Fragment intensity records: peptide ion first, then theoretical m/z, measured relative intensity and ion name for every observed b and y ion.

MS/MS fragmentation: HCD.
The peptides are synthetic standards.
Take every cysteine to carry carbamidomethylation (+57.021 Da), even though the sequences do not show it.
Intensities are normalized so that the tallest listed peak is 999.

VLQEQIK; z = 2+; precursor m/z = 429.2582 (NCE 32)
147.113 (I=310)[y1] 213.160 (I=290)[b2] 260.197 (I=250)[y2] 323.182 (I=20)[y5 2+] 341.218 (I=20)[b3] 379.724 (I=80)[y6 2+]
388.255 (I=240)[y3] 470.261 (I=80)[b4] 517.298 (I=500)[y4] 645.357 (I=999)[y5] 758.441 (I=599)[y6]

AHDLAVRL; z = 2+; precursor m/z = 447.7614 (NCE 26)
132.102 (I=60)[y1] 209.103 (I=649)[b2] 288.203 (I=20)[y2] 324.130 (I=180)[b3] 382.214 (I=70)[b7 2+] 387.271 (I=40)[y3]
412.243 (I=639)[y7 2+] 437.214 (I=40)[b4] 458.309 (I=160)[y4] 508.251 (I=30)[b5] 571.393 (I=260)[y5] 607.320 (I=10)[b6]
686.420 (I=999)[y6] 763.421 (I=60)[b7] 823.478 (I=10)[y7]

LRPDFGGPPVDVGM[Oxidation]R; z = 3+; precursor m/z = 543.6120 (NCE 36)
175.119 (I=50)[y1] 270.192 (I=80)[b2] 315.174 (I=60)[b5 2+] 343.685 (I=90)[b6 2+] 372.195 (I=70)[b7 2+] 379.176 (I=70)[y3]
395.200 (I=40)[y7 2+] 420.722 (I=60)[b8 2+] 443.726 (I=100)[y8 2+] 469.248 (I=20)[b9 2+] 478.244 (I=110)[y4] 482.272 (I=140)[b4]
593.271 (I=150)[y5] 629.341 (I=40)[b5] 686.362 (I=50)[b6] 692.340 (I=60)[y6] 743.383 (I=999)[b7] 789.392 (I=270)[y7]
840.436 (I=30)[b8] 1151.584 (I=10)[b11]

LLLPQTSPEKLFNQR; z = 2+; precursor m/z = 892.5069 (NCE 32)
175.119 (I=80)[y1] 227.175 (I=410)[b2] 303.178 (I=20)[y2] 340.259 (I=30)[b3] 417.220 (I=30)[y3] 516.285 (I=30)[y8 2+]
559.801 (I=20)[y9 2+] 564.289 (I=70)[y4] 610.325 (I=50)[y10 2+] 674.354 (I=60)[y11 2+] 677.373 (I=70)[y5] 722.881 (I=999)[y12 2+]
779.423 (I=160)[y13 2+] 805.468 (I=60)[y6] 934.510 (I=10)[y7] 1031.563 (I=330)[y8] 1118.595 (I=170)[y9] 1219.643 (I=200)[y10]
1347.702 (I=50)[y11] 1444.754 (I=340)[y12] 1557.838 (I=10)[y13]